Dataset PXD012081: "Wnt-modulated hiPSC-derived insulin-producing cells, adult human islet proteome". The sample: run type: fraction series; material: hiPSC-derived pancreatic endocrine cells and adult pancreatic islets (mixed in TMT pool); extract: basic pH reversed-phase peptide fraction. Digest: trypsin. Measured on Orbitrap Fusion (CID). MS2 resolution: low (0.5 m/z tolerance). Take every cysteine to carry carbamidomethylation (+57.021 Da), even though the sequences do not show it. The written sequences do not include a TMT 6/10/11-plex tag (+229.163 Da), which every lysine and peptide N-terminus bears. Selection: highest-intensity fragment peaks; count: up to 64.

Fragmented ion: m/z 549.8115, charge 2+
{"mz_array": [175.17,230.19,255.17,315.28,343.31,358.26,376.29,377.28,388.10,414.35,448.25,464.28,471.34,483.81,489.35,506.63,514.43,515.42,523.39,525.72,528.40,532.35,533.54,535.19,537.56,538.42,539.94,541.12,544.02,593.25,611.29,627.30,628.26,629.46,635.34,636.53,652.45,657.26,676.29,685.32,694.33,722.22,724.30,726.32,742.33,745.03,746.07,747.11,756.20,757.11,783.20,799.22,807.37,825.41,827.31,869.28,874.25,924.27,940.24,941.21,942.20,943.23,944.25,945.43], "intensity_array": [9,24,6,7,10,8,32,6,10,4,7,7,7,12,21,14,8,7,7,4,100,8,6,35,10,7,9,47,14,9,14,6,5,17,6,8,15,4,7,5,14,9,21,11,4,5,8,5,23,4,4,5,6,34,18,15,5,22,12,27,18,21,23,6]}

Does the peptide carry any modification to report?
Nope.

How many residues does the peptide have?
Peptide length = 7 residues.

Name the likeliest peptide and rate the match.
LYSTMVR
Estimated probability: 0.90

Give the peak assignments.
ion	m/z
y1	175.17
a1	315.28
b1	343.31
y3-NH3	388.10
p-H2O++	541.12
y5 or b3	593.25
b4-H2O	676.29
b4	694.33
y6	756.20
y6 13C	757.11
b5-H2O	807.37
b5	825.41
b6	924.27

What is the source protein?
AT-rich interactive domain-containing protein 1A (ARID1A, O14497), residues 2147 to 2153.

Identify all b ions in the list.
b1, b4, b5 and b6.